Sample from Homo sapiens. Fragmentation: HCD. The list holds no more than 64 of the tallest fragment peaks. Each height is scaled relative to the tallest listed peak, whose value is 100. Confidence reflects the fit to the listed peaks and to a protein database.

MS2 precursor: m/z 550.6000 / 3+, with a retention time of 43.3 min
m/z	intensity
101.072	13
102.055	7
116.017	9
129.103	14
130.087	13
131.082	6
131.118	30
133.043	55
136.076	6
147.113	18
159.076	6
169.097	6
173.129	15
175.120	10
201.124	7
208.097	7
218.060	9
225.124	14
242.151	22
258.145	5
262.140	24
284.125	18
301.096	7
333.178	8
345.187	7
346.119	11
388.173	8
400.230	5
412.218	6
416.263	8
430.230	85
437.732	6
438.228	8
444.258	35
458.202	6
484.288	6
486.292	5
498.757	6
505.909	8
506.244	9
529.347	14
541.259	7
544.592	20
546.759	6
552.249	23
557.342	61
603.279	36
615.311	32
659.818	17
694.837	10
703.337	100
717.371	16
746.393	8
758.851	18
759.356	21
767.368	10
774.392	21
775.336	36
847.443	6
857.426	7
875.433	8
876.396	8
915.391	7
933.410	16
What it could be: {"SRTVLC[+57.0215]GTC[+57.0215]GQPADK": "fairly confident, 90%"}
Elemental formula: C65H112N22O24S2
Calculated mass: 1648.7661 Da
Precursor error: +7.3 ppm
Matched intensity: 63%
Backbone bonds with an ion: 12 of 14
Protein: Prelamin-A/C (LMNA, P02545)
Taxon: Homo sapiens
Precursor neutral mass: 1648.778 Da
Stretches of unproven order: S1-T3
Explained peaks: immonium Q (101.072), y1-H2O (129.103), y1-NH3 (130.087), internal GT-CO (131.082), immonium C(cam) (133.043), y1 (147.113), internal GT (159.076), internal PA (169.097), internal TV-CO (173.129), internal TV (201.124), internal C[+57.0215]G (218.060), y2 (262.140), internal PAD (284.125), y3 (333.178), b3 (345.187), internal C[+57.0215]GQ (346.119), y7++ (388.173), y4-H2O (412.218), a4 (416.263), y4 (430.230), b8++ (438.228), b4 (444.258), y9-H2O++ (458.202), a5 (529.347), y5-NH3 (541.259), prec-H2O+++ (544.592), b10++ (546.759), b5 (557.342), y6 (615.311), b13++ (694.837), b6 (717.371), b7 (774.392), y7 (775.336), a8 (847.443), b8-H2O (857.426), b8 (875.433), y8 (876.396), y9-H2O (915.391), y9 (933.410)